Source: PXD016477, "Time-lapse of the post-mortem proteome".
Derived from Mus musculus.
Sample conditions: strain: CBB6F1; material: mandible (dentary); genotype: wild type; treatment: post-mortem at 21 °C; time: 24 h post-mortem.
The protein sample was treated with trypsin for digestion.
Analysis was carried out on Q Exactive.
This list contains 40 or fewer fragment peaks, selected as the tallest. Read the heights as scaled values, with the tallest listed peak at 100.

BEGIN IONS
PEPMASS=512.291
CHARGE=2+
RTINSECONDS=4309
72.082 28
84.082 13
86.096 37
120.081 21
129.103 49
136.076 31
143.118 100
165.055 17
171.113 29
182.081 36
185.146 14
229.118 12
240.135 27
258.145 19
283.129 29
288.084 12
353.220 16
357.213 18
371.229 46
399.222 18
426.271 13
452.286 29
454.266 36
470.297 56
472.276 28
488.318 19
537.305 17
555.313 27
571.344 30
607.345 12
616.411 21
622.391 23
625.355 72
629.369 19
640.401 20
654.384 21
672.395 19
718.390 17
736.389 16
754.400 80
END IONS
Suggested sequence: GLVEKLTTY
Match confidence: 99%
Molecular formula: C47H78N10O15
Matched intensity: 65%
Bond coverage: 6 of 8
Protein match: Trifunctional enzyme subunit alpha, mitochondrial (Hadha, Q8BMS1)
Residues: 263-271
Cleavage: one end was not made by the enzyme
Residues whose order the peaks leave open: G1-L2, K5-L6
Fragment assignments:
| m/z | ion |
|---|---|
| 72.082 | immonium V |
| 84.082 | immonium K-NH3 |
| 86.096 | immonium L/I |
| 136.076 | immonium Y |
| 143.118 | a2 |
| 171.113 | b2 |
| 182.081 | y1 |
| 229.118 | internal VE |
| 240.135 | internal EK-H2O |
| 258.145 | internal EK |
| 283.129 | y2 |
| 357.213 | internal VEK |
| 371.229 | b7^2 |
| 399.222 | b4 |
| 470.297 | internal LVEK |
| 472.276 | internal EKLT |
| 607.345 | y5-H2O |
| 622.391 | b6-H2O |
| 625.355 | y5 |
| 640.401 | b6 |
| 736.389 | y6-H2O |
| 754.400 | y6 |